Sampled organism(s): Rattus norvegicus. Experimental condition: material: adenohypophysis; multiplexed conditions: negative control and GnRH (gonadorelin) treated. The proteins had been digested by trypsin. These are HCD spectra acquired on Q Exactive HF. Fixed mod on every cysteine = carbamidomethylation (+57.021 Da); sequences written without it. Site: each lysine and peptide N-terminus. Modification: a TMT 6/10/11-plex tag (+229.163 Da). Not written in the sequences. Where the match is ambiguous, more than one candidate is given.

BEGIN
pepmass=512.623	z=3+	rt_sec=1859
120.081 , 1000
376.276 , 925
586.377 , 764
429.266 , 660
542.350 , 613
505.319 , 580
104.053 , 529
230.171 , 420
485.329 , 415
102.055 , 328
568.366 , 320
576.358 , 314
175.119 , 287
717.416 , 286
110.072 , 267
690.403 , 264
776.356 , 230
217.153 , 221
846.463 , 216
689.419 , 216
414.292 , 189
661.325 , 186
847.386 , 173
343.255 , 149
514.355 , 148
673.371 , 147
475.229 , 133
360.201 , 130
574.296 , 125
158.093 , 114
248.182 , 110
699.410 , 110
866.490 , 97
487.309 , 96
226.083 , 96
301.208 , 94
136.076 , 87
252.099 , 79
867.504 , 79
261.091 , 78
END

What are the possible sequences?
IAATMENAQ[Deamidated]K - very strong

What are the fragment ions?
102.055 [immonium E] | 104.053 [immonium M] | 230.171 [whole tag] | 261.091 [internal ME] | 343.255 [b1] | 376.276 [y1] | 414.292 [b2] | 485.329 [b3] | 487.309 [y2-H2O] | 505.319 [y2] | 568.366 [b4-H2O] | 576.358 [y3] | 586.377 [b4] | 673.371 [y4-NH3] | 689.419 [a5] | 690.403 [y4] | 699.410 [b5-H2O] | 717.416 [b5] | 846.463 [b6]